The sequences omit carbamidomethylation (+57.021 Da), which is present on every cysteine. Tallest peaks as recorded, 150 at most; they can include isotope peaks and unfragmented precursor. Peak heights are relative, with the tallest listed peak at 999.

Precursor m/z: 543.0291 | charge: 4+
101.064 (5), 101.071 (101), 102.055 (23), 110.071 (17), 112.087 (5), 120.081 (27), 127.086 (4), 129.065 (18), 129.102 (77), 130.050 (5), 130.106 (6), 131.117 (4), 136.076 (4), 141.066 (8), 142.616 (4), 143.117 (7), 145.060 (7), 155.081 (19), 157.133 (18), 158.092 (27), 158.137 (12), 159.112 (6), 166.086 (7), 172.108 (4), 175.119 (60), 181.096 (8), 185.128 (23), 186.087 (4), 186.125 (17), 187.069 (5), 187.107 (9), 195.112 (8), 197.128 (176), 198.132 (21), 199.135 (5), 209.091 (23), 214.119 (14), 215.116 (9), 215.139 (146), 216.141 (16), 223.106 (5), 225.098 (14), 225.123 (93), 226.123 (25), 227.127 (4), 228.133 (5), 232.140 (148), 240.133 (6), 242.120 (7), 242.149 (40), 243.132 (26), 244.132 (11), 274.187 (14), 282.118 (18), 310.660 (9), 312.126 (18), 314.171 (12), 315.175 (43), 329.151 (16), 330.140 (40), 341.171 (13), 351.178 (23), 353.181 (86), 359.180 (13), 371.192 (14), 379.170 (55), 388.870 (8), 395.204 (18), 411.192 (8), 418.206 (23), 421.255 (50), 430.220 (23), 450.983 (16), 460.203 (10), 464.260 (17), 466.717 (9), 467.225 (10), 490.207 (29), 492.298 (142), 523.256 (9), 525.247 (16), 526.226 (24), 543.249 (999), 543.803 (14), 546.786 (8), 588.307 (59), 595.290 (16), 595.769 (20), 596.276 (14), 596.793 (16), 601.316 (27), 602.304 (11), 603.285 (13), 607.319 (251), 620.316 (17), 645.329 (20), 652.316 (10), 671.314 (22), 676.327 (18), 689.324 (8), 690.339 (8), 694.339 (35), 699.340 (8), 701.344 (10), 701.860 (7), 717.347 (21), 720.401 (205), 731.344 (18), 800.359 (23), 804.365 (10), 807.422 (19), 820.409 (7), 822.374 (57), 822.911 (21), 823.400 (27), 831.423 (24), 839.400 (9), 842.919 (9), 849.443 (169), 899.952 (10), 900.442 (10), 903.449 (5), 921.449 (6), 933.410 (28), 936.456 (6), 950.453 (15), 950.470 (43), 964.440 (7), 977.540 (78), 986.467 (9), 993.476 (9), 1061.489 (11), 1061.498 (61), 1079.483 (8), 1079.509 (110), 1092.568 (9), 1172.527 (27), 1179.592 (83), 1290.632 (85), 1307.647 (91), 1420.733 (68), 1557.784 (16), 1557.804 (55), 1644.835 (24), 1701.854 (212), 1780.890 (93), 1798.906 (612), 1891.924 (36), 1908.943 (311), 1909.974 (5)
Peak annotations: y1 175.119 | y2 274.187 | y3 421.255 | y4 492.298 | y5 607.319 | y6 720.401 | y7 849.443 | y8 977.540 | y9 1092.568 | y9^2+ 546.786 | y10 1179.592 | y11 1307.647 | y12 1420.733 | y13 1557.804 | y14 1644.835 | y14^2+ 822.911 | y15 1701.854 | y16 1798.906 | y16^2+ 899.952 | b2 243.132 | b3 371.192 | b15^2+ 839.400 | y1-NH3 158.092 | y7-H2O 831.423 | y11-NH3 1290.632 | y11-H2O^2+ 645.329 | y12-H2O^2+ 701.860 | y15-NH3^2+ 842.919 | y16-H2O 1780.890 | y17-H2O 1908.943 | b2-H2O 225.123 | b3-H2O 353.181 | b7-H2O 731.344 | b12-NH3^2+ 652.316 | a1 102.055 | a2 215.139 | int PG-CO 127.086 | int GS 145.060 | int PG 155.081 | int DA 187.069 | int SH 225.098 | int LQ 242.149 | int GSH 282.118 | int PGSH 379.170 | int GSHI 395.204 | int SDKE 460.203 | int PGSHIQ 620.316 | imm(Q) 101.071 | imm(H) 110.071 | imm(R-NH3) 112.087 | imm(F) 120.081 | a2 13C 216.141
Interpretation: ELQPGSHIQSDKEIDAFVR, confident
Calculated mass: 2168.0862 Da | Precursor mass error: +0.5 ppm | Order not fixed by the main ion series: E1-L2

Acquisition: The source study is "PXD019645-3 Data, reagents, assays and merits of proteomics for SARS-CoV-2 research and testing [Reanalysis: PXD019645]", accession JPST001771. Sample conditions: material: cells. Digestion protease: trypsin. Data were collected on Orbitrap Fusion Lumos.